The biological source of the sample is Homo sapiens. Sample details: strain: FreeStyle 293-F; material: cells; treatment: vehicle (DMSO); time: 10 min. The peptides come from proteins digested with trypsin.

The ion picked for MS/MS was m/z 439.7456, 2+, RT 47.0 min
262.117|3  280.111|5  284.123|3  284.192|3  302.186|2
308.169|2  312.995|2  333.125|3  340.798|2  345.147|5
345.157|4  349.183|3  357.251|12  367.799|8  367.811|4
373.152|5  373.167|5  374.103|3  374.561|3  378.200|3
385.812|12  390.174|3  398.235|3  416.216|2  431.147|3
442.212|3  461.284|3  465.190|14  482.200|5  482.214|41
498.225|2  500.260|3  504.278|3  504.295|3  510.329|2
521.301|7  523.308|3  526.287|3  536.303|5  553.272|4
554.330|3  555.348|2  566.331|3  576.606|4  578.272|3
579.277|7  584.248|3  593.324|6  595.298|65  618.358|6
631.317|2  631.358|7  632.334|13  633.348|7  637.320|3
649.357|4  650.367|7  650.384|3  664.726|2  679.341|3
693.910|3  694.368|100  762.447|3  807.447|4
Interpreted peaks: 482.214 -> y3 +C[Carbamidomethyl]FR, 595.298 -> y4 +L, 694.368 -> y5 +V, 807.447 -> y6 +I, 284.192 -> b3 +AIV, 465.190 -> y3-NH3, 578.272 -> y4-NH3
Best match: AIVLC[Carbamidomethyl]FR
Confidence: fairly confident, 95%
Close rivals: n/a
Formula: C40H67N11O9S; Error: -8.8 ppm; Intensity explained: 49%; Bond coverage: 4 of 6; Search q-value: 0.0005; Protein match: Protein MON2 homolog (MON2, Q7Z3U7); Position in protein: 146-152; Neutral mass: 877.477 Da